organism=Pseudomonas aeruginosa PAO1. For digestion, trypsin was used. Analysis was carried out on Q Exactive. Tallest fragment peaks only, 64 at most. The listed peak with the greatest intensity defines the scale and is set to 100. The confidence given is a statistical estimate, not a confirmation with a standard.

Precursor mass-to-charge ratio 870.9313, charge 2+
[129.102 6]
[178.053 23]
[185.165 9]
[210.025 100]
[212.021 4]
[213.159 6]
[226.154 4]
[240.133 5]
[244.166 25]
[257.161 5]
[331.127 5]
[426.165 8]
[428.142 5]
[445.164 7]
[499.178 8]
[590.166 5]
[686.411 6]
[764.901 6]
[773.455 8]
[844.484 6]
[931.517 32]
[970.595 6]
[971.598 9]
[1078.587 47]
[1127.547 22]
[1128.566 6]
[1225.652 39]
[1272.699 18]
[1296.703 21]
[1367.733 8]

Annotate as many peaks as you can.
244.166 y2; 686.411 y6; 773.455 y7; 844.484 y8; 931.517 y9; 1078.587 y10; 1225.652 y11; 1296.703 y12; 1367.733 y13; 445.164 b5; 129.102 y1-H2O; 226.154 y2-H2O; 428.142 b5-NH3; 499.178 b6-NH3; 257.161 internal QK

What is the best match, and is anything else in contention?
GSDNAAFFSASSVQKPK (99%)

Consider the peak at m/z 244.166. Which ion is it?
Peak at m/z 244.166, assigned y2: the last 2 residues (PK), charge 1+.